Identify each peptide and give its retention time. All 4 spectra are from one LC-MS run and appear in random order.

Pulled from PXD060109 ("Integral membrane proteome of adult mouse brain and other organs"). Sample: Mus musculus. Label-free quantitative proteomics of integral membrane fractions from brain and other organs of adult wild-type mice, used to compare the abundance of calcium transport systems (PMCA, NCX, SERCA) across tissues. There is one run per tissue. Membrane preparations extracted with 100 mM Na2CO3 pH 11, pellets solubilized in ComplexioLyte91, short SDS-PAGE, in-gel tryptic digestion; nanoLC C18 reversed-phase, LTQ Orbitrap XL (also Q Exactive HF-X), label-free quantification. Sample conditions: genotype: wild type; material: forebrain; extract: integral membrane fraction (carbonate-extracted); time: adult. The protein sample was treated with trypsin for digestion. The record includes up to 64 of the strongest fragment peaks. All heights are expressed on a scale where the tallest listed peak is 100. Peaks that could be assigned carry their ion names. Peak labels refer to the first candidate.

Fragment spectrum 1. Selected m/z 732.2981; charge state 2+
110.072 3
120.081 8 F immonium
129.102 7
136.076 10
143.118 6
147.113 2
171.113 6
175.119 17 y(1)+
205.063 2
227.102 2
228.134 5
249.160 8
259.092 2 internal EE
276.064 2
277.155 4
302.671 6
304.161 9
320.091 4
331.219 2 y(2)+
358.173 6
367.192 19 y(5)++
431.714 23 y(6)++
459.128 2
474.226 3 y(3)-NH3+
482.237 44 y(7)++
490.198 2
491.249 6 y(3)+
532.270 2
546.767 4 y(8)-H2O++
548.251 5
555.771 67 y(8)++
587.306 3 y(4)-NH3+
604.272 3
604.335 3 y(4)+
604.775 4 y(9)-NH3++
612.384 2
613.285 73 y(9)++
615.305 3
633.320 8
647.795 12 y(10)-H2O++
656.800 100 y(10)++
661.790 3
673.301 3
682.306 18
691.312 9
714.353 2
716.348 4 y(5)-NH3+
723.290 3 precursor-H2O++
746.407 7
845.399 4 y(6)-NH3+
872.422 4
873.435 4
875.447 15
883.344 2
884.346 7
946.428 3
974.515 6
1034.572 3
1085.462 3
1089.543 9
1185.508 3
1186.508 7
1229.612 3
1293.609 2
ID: C(triox)SDFTEEIC(cam)RR
Estimated confidence: 90%
Elution time: 70.5 minutes

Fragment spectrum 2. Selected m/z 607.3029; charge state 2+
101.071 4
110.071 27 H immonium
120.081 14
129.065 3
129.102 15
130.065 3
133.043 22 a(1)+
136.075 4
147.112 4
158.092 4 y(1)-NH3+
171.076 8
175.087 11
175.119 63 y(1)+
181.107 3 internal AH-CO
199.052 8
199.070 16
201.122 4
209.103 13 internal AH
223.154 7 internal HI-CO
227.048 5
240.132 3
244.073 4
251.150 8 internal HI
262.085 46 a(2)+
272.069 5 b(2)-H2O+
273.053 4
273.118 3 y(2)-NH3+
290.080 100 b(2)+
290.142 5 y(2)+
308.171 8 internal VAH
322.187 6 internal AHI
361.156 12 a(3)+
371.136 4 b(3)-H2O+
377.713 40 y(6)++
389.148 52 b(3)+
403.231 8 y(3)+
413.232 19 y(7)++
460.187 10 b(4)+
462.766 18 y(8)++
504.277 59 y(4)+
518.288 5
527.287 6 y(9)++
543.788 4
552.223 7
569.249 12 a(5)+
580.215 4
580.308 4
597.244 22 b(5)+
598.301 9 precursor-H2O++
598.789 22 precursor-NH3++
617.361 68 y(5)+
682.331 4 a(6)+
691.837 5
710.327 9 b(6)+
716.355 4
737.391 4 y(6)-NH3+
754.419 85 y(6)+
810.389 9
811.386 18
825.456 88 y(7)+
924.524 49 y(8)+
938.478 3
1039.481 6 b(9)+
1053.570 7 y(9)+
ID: C(cam)EVAHITLDR
Estimated confidence: 99%
Elution time: 80.0 minutes

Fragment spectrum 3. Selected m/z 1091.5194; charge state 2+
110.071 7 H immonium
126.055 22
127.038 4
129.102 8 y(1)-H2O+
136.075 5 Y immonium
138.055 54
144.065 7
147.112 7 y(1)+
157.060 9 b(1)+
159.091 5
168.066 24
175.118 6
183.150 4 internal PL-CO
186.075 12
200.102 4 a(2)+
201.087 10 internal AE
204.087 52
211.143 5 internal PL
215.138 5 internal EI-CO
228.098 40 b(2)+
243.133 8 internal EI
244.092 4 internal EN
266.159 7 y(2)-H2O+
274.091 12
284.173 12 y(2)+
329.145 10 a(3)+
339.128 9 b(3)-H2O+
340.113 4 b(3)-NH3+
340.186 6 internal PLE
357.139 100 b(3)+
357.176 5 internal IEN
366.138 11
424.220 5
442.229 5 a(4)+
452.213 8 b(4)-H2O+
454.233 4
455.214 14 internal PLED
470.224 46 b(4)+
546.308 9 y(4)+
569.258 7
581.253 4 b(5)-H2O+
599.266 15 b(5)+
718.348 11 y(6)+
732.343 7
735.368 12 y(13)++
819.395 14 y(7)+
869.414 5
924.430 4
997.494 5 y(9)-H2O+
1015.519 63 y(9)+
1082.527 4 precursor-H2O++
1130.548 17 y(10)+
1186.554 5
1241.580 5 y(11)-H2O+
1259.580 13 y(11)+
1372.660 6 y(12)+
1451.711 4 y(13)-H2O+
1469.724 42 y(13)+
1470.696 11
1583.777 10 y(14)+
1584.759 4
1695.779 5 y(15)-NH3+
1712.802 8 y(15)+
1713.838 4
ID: (fo)-QAEIENPLEDPVTGDYVHK
Estimated confidence: 90%
Elution time: 106.1 minutes

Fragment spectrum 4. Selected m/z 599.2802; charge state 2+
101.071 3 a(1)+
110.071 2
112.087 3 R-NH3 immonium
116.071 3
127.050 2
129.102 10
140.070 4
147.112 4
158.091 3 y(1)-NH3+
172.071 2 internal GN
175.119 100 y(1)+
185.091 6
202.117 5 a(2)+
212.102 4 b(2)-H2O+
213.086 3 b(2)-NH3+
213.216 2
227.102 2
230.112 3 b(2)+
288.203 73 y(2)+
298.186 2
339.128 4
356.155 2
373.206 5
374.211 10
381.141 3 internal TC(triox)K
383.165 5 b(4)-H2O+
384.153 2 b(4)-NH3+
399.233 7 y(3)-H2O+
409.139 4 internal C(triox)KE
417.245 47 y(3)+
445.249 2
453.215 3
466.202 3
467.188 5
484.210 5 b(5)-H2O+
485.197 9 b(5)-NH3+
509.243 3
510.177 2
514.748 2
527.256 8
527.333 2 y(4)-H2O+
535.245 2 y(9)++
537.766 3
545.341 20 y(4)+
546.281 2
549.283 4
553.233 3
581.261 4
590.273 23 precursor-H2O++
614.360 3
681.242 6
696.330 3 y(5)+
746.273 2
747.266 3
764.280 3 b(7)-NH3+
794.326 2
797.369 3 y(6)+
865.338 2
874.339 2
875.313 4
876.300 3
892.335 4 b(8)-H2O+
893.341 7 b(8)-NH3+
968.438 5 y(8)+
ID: QTGNTC(triox)KELR
Estimated confidence: 90%
Elution time: 21.0 minutes